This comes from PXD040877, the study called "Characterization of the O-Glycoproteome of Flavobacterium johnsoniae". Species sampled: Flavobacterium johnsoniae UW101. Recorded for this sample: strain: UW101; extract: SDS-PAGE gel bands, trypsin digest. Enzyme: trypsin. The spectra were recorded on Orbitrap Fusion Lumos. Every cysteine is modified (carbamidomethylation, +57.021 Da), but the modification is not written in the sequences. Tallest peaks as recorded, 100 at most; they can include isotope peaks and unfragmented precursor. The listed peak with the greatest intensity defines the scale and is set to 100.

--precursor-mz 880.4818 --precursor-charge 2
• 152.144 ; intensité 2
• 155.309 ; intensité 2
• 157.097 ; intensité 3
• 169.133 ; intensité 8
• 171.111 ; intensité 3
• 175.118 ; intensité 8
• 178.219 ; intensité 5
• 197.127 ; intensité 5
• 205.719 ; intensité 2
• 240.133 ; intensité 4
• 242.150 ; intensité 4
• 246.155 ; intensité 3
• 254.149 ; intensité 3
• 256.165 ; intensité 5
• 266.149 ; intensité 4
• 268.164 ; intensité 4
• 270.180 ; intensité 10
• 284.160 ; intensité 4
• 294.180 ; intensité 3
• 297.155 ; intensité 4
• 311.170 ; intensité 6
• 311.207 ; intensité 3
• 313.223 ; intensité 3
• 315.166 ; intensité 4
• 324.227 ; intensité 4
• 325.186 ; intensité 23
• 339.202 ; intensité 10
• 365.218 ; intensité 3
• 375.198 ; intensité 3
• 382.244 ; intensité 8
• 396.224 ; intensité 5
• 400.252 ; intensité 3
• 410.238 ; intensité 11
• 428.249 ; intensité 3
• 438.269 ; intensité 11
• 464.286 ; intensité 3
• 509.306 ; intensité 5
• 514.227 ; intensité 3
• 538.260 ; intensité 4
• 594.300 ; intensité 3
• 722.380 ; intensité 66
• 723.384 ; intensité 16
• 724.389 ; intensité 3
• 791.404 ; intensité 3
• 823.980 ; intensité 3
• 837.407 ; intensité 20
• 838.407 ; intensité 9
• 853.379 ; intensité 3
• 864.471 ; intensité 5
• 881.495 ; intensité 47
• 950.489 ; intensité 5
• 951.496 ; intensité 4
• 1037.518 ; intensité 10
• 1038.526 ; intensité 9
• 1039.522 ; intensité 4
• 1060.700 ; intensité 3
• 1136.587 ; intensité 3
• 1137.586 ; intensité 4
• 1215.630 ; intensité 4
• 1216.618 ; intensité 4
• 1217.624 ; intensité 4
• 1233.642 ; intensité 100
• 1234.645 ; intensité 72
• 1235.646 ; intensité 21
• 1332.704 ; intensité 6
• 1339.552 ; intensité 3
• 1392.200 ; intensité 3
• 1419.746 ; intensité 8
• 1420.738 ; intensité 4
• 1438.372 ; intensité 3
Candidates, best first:
1) VGLASVPVSLN(+0.98)AIYAER	very strong, 99%
Elemental formula: C79H130N20O25
Monoisotopic mass: 1758.9516 Da
From protein: RagB/SusD domain protein (Fjoh_1561, A5FJL9)
Protein's organism: Flavobacterium johnsoniae
Neutral mass: 1758.949 Da
Order not fixed by the main ion series: V1-G2, A12-I13, A15-E16
Ions assigned:
1233.642  y11
1234.645  y11+i
722.380  y6
1235.646  y11+2i
837.407  y7
723.384  y6+i
410.238  b5-18
1037.518  y9
270.180  b3
838.407  y7+i
1038.526  y9+i
1419.746  y13
175.118  y1
169.133  VP-28 internal
1332.704  y12
950.489  y8
509.306  b6-18
197.127  VP internal
1216.618  y11-17
1420.738  y13+i
1217.624  y11-17+i
538.260  y4
1039.522  y9+2i
1215.630  y11-18
284.160  SVP internal
951.496  y8+i
1137.586  y10+i
266.149  SVP-18 internal
242.150  GLA internal
1136.587  y10
400.252  a5
157.097  b2
171.111  GL internal
428.249  b5
375.198  y3
724.389  y6+2i